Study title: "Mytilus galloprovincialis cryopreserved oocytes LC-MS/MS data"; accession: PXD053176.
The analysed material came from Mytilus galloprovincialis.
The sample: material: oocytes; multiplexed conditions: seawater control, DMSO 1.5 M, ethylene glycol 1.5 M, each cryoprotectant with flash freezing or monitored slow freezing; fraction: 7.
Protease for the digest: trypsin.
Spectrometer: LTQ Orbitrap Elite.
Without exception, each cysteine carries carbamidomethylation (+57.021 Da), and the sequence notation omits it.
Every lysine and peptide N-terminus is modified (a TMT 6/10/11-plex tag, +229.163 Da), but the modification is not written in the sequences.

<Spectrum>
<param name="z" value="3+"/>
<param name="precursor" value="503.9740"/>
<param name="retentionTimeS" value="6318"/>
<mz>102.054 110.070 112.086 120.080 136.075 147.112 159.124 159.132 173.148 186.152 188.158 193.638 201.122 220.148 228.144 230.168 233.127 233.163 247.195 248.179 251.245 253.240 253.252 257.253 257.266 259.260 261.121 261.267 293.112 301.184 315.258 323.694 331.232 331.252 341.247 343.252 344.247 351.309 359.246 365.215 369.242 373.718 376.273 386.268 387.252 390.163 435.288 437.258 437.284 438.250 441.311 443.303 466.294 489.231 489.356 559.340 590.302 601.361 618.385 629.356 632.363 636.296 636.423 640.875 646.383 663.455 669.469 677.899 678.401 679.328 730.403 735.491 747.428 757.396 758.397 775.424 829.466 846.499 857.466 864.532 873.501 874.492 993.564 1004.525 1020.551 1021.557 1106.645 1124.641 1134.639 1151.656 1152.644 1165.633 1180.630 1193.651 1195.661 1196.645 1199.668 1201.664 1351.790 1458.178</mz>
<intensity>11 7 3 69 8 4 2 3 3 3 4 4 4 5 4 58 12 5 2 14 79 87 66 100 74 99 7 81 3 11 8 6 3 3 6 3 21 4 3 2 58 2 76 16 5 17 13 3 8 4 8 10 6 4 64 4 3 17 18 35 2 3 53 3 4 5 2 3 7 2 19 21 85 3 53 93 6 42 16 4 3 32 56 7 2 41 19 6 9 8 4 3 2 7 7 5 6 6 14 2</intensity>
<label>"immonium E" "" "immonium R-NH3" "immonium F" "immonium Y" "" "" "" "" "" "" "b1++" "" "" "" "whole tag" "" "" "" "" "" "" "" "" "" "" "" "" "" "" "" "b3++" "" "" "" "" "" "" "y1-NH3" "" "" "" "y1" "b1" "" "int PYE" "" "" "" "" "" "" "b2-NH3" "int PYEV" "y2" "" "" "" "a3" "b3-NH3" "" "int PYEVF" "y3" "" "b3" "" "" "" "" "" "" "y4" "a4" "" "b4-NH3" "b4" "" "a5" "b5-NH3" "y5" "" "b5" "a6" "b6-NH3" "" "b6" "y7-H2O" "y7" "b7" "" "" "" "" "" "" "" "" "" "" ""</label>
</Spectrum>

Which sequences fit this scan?
RPYEVFLK (0.99)

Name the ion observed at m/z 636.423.
m/z 636.423, ion y3, the last 3 residues (FLK), charge 1+.

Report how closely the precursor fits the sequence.
The m/z calculates to 503.9780, so the error is -7.9 ppm.

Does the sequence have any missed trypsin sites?
None.